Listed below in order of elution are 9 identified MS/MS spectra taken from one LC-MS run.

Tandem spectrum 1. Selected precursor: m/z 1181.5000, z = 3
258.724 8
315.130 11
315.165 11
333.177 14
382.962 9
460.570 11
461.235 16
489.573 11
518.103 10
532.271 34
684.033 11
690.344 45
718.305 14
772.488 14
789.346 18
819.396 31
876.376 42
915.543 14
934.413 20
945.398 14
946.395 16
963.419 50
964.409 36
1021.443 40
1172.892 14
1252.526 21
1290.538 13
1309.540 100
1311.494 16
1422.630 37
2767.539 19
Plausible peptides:
1. KEGGGDSSASSPTEEEQEQGEIGAC[Carbamidomethyl]SDEGTAQEGK with an M+1 precursor	90%
Modifications: carbamidomethylation on C25
Bonds covered: 16 of 34
Observed mass: 3541.478 Da (M+1 peak)
Annotation:
315.130	internal EQG
315.165	b3
333.177	y3
461.235	y4
532.271	y5
690.344	y7
718.305	b8
789.346	b9
819.396	y8
876.376	b10
934.413	y9
945.398	b11-H2O
946.395	b11-H2O 13C
963.419	b11
1021.443	y10
1252.526	y12
1290.538	b14
1309.540	y13
1422.630	y14

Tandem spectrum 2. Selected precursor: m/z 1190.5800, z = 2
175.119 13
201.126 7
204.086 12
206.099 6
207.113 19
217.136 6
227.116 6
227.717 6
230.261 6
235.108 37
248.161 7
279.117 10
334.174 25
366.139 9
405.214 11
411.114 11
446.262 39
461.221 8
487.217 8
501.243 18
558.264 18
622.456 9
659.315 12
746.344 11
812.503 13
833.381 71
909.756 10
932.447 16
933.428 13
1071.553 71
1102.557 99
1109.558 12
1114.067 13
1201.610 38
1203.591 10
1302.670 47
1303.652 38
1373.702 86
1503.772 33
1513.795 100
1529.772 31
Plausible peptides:
1. SFVASNDEGVATVGLVSSTGPGGDR with an M+1 precursor	90%
Modifications: none
Bonds covered: 14 of 24
Observed mass: 2379.145 Da (M+1 peak)
Annotation:
175.119	y1
201.126	internal TV
207.113	a2
235.108	b2
334.174	b3
405.214	b4
501.243	y5
558.264	y6
659.315	y7
746.344	y8
833.381	y9
932.447	y10
1102.557	y12
1201.610	y13
1302.670	y14
1373.702	y15

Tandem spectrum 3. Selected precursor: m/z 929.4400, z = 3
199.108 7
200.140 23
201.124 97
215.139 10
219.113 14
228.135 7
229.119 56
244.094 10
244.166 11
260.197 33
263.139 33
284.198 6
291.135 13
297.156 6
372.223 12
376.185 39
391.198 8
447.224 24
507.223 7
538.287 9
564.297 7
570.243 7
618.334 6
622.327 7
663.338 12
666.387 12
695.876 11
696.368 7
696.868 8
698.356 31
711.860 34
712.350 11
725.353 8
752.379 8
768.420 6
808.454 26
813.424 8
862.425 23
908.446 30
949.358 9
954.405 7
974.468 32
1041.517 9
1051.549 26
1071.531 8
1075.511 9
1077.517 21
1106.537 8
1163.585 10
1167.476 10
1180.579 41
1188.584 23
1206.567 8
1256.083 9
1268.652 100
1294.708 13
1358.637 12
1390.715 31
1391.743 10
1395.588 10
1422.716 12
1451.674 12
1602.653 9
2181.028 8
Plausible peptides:
1. DIFAMDDKSENEPIENEAAKYDLK with an M+1 precursor	90%
Modifications: none
Bonds covered: 10 of 23
Observed mass: 2785.298 Da (M+1 peak)
Annotation:
201.124	a2
229.119	b2
260.197	y2
376.185	b3
447.224	b4
538.287	y4
666.387	y5
695.876	y12++
808.454	y7
1051.549	y9
1180.579	y10
1390.715	y12
1395.588	b12

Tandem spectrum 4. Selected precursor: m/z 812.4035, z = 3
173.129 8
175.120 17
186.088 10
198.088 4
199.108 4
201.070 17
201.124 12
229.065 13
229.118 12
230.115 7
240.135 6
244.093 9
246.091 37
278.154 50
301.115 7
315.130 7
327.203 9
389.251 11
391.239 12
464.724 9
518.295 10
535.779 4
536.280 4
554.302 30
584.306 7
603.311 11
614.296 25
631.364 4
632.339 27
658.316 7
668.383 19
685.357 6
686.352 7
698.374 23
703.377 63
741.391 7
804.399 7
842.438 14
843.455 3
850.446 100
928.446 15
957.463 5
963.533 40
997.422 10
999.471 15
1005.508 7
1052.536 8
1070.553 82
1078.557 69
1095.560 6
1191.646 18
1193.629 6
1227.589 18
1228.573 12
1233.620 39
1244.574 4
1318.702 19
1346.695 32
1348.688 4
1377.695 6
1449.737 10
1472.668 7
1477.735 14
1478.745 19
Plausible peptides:
1. MNPTKQETQDALDIFANETLR	98%
Modifications: none
Bonds covered: 11 of 20
Observed mass: 2434.189 Da
Annotation:
175.120	y1
229.065	b2-NH3
246.091	b2
315.130	internal QDA
327.203	internal PTK
389.251	y3
518.295	y4
584.306	internal PTKQE
632.339	y5
685.357	internal PTKQET
686.352	y6-NH3
703.377	y6
850.446	y7
963.533	y8
1078.557	y9
1095.560	y19++
1191.646	y10
1244.574	b11
1377.695	y12
1472.668	b13

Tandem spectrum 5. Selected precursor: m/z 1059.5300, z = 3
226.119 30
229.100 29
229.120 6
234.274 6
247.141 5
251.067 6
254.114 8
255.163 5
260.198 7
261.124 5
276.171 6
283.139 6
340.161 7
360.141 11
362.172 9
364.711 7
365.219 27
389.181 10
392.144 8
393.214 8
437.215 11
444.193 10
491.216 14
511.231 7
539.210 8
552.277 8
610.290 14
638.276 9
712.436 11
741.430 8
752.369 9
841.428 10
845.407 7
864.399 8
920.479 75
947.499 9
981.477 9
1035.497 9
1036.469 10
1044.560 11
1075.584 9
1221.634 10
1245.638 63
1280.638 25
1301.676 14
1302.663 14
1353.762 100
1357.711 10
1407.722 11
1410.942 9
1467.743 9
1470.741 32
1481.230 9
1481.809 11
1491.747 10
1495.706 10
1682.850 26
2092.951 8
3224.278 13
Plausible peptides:
1. SQPMMPVSRPMGPVPNPQPIDPASLEEFK	90%
Modifications: none
Bonds covered: 10 of 28
Observed mass: 3175.568 Da
Annotation:
276.171	y2-H2O
340.161	internal NPQ
360.141	internal PMM
437.215	internal PNPQ
444.193	b4
552.277	y4
752.369	y6
841.428	y15++
845.407	b16-NH3++
920.479	y8
1035.497	y9
1245.638	y11
1301.676	y24++
1470.741	y13
1481.230	y27++
1495.706	b14

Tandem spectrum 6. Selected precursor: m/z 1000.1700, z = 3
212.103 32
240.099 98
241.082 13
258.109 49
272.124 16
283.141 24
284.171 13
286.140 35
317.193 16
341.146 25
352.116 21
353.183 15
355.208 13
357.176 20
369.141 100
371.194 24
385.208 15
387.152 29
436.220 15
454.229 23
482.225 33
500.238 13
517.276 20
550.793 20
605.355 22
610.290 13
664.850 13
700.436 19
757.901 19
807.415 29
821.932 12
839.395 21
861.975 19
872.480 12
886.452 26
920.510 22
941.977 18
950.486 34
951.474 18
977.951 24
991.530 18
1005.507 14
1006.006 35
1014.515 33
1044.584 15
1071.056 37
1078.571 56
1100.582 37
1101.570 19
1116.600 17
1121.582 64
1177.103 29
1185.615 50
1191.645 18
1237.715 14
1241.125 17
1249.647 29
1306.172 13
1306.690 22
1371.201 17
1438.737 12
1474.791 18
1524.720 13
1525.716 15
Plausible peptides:
1. EQELQQTLQQEQSVLDQLRGEAEAAR with an M+1 precursor	90%
Modifications: none
Bonds covered: 15 of 25
Observed mass: 2997.488 Da (M+1 peak)
Annotation:
240.099	b2-H2O
241.082	b2-NH3
258.109	b2
272.124	internal AEA
317.193	y3
353.183	internal QEL-H2O
357.176	internal LDQ
369.141	b3-H2O
371.194	internal QEL
387.152	b3
482.225	b4-H2O
500.238	b4
517.276	y5
550.793	y10++
610.290	b5-H2O
664.850	y12++
757.901	y14++
821.932	y15++
839.395	b7-H2O
886.452	y16++
941.977	y17-NH3++
950.486	y17++
1005.507	y18-H2O++
1006.006	y18-NH3++
1014.515	y18++
1071.056	y19++
1100.582	y10
1121.582	y20++
1177.103	y21-NH3++
1185.615	y21++
1241.125	b21++
1249.647	y22++
1306.172	y23++

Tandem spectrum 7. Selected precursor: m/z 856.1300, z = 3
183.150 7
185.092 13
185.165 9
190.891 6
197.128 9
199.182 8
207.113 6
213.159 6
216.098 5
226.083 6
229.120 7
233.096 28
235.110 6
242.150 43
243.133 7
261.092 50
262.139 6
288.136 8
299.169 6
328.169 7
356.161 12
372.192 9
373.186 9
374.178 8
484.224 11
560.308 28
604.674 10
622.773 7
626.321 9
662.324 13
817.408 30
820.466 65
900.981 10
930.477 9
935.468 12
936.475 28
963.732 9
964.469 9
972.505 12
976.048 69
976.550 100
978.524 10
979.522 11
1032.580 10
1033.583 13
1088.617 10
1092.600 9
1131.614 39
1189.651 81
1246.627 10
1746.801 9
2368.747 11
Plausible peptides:
1. EMIQLPGARPILDPVDFLGLQDK with an M+1 precursor	90%
Modifications: none
Bonds covered: 11 of 22
Observed mass: 2565.368 Da (M+1 peak)
Annotation:
197.128	internal PV
229.120	internal LD
233.096	a2
242.150	internal IQ
261.092	b2
262.139	y2
356.161	b3-H2O
372.192	y3-H2O
374.178	b3
484.224	b4-H2O
560.308	y5
820.466	y7
935.468	y8
936.475	y8 13C
976.048	y18++
976.550	y18++ 13C
978.524	b9-H2O
979.522	b9-NH3
1032.580	y19++
1088.617	b20++
1131.614	y10
1189.651	b11-NH3
1246.627	y11

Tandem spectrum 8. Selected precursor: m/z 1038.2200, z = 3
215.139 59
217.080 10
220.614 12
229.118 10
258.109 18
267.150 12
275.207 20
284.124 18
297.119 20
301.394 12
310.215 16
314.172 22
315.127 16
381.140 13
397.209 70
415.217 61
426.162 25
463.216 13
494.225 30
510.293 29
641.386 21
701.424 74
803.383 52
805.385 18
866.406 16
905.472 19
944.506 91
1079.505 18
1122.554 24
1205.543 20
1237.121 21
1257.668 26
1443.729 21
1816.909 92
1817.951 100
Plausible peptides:
1. AEITLLVQGQELPEFWEALGGEPSEIKK with an M+1 precursor	90%
Modifications: none
Bonds covered: 10 of 27
Observed mass: 3111.638 Da (M+1 peak)
Annotation:
215.139	internal IT
217.080	internal SE
258.109	internal QE
275.207	y2
284.124	internal GEP
297.119	internal GQE-H2O
314.172	b3
315.127	internal GQE
397.209	b4-H2O
415.217	b4
510.293	b5-H2O
641.386	b6
701.424	y6
944.506	y9
1122.554	y20++
1257.668	y12
1443.729	y13
1816.909	y16

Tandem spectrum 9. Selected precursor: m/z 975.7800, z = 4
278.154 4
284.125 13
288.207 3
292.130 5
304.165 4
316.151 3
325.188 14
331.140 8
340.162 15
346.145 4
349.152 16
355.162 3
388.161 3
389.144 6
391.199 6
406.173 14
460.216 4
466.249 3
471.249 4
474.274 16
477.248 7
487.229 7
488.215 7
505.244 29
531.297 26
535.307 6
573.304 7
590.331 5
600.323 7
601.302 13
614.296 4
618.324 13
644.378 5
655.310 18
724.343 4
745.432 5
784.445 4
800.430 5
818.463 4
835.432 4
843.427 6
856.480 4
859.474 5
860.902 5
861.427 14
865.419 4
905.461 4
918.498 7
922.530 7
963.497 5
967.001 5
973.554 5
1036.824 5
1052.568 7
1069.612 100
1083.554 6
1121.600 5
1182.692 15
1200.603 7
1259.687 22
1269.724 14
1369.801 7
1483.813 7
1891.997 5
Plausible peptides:
1. NSFGVIPSTPLAIHTPLMPNQSIDVSLPLNTLGPVMK with an M+1 precursor	85%
2. another sequence or form	15%
Modifications: none
Bonds covered: 14 of 36
Observed mass: 3899.091 Da (M+1 peak)
Annotation:
278.154	y2
292.130	internal SFG
304.165	internal FGV
316.151	internal SID
325.188	internal PLN
331.140	b3-H2O
340.162	internal PNQ
349.152	b3
388.161	b4-H2O
389.144	b4-NH3
391.199	internal SFGV
406.173	b4
474.274	y4
477.248	a5
487.229	b5-H2O
488.215	b5-NH3
505.244	b5
531.297	y5
535.307	y10++
590.331	a6
600.323	b6-H2O
601.302	b6-NH3
618.324	b6
644.378	y6
655.310	internal PNQSID
745.432	y7
859.474	y8
1052.568	y10-NH3
1069.612	y10
1182.692	y11
1269.724	y12
1483.813	y14

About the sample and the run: Sample organism: Homo sapiens. Conditions of this sample: material: colon mucosa biopsy (sigmoid); clinical group: healthy control; method: nanoLC C18, Q Exactive Plus, positive DDA, label-free. Digestion of the proteins employed trypsin. Frag. method: HCD.